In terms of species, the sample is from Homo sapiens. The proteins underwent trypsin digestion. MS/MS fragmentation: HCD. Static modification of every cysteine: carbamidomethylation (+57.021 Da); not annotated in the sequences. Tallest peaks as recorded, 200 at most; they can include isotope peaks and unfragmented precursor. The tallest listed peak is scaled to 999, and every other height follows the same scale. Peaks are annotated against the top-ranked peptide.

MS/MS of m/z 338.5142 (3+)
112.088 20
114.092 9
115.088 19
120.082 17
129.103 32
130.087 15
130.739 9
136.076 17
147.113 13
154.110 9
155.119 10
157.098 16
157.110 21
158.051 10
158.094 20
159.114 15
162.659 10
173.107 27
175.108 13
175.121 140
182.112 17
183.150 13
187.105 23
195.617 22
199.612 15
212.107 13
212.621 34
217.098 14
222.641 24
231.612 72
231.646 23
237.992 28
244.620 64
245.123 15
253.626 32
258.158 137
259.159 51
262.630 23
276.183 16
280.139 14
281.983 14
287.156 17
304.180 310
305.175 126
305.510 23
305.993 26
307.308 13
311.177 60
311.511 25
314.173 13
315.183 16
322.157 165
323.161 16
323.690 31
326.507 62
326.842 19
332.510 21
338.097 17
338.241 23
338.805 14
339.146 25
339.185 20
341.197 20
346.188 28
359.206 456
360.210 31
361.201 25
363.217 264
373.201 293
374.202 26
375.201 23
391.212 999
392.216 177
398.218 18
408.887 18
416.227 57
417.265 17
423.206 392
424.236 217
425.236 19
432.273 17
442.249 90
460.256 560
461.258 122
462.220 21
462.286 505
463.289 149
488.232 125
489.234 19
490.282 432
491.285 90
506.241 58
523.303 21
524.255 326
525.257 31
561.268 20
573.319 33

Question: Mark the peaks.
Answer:
y1 +R	175.12
y2 +M(+15.99)	322.16
y3 +T	423.21
y3++	212.11
y4 +T	524.26
y4++	262.63
b2 +RF	304.18
b3 +S	391.21
b4 +V	490.28
y1-H2O	157.11
y1-NH3	158.09
y2-CH4SO	258.16
y3-CH4SO	359.21
y4-CH4SO	460.26
y4-H2O	506.24
y4-H2O++	253.63
b2-NH3	287.16
b3-H2O	373.20
b3-H2O++	187.11
b5-H2O	573.32
a2	276.18
a3	363.22
a4	462.29
precursor-H2O+++	332.51
immonium R-NH3	112.09
immonium F	120.08
y2-CH4SO M+1	259.16
y2 M+1	323.16
y3-CH4SO M+1	360.21
b3-H2O M+1	374.20
b3 M+1	392.22
y4-CH4SO M+1	461.26
a4 M+1	463.29
b4 M+1	491.29
y4 M+1	525.26

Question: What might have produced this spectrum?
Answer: RFSVTTM(+15.99)R
Estimated confidence: near certain
Not ruled out: -

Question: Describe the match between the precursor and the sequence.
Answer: Referenced to the computed m/z of 338.5114, the error is +8.2 ppm.

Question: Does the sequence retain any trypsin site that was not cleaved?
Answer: The number of missed sites is 1: after R1.

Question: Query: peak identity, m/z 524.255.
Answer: m/z 524.255 corresponds to y4, i.e. the last 4 residues (TTMR), charge 1+.